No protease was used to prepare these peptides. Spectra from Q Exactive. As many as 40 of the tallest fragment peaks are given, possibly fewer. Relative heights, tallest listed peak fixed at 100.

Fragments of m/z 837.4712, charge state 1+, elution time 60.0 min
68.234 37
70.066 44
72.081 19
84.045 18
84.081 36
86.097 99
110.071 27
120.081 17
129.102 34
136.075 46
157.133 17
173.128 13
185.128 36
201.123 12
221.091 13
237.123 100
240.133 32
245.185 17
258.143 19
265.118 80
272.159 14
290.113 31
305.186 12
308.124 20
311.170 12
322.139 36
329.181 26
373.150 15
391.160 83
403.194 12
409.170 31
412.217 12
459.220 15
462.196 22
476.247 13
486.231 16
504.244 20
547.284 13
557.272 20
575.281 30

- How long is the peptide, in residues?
  Length: 8 residues.

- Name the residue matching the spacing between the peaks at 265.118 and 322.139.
  The residue matching the gap of 57.021 is glycine (G), residue mass 57.021.

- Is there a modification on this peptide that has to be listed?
  No modification to report.

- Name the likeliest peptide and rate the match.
  TYGSIALI
Confidence in the match: highly likely, 95%

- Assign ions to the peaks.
  86.097 is L/I immonium, 136.075 is Y immonium, 157.133 is internal IA-CO, 173.128 is internal SI-CO, 185.128 is internal IA, 201.123 is internal SI, 221.091 is internal YG, 237.123 is a2, 240.133 is internal GSI-H2O, 245.185 is y2, 258.143 is internal GSI, 265.118 is b2, 272.159 is internal SIA, 290.113 is internal YGS-H2O, 308.124 is internal YGS, 322.139 is b3, 329.181 is internal GSIA, 391.160 is b4-H2O, 409.170 is b4, 504.244 is b5-H2O, 575.281 is b6-H2O

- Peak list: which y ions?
  y2.

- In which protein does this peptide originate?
  ATP synthase F(0) complex subunit k, mitochondrial (ATP5MK, Q96IX5), residues 34 to 41.